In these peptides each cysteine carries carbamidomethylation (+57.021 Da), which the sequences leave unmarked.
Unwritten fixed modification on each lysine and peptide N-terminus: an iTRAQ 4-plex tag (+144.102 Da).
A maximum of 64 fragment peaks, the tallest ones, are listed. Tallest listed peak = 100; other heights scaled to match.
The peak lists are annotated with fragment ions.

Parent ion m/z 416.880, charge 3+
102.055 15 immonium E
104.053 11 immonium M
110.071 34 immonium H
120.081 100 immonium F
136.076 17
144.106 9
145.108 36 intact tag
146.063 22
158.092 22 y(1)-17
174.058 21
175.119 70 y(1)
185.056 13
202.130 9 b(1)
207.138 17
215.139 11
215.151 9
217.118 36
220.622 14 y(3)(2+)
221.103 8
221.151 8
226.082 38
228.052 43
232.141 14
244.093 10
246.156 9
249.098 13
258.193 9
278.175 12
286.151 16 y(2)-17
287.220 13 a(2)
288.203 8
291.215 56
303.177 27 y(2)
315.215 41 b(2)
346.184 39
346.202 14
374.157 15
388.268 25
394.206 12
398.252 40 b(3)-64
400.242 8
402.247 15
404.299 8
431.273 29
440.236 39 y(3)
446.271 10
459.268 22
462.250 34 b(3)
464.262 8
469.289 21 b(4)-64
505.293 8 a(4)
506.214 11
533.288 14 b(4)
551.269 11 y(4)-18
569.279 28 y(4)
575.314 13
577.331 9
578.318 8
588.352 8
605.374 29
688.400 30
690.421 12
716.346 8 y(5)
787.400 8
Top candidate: GLM[+15.9949]AFEHQR, probability 99%
Chemical formula: C51[13C]3H85N16[15N]O15S | Calculated monoisotopic mass: 1247.6203 Da | Matched intensity: 46% | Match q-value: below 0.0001 | From protein: Neutral alpha-glucosidase AB (Ganab, Q8BHN3) | Species: Mus musculus | Order not shown by the fragments: none

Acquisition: Organism: Mus musculus. Proteolytic enzyme: trypsin. Analysis was carried out on Q Exactive.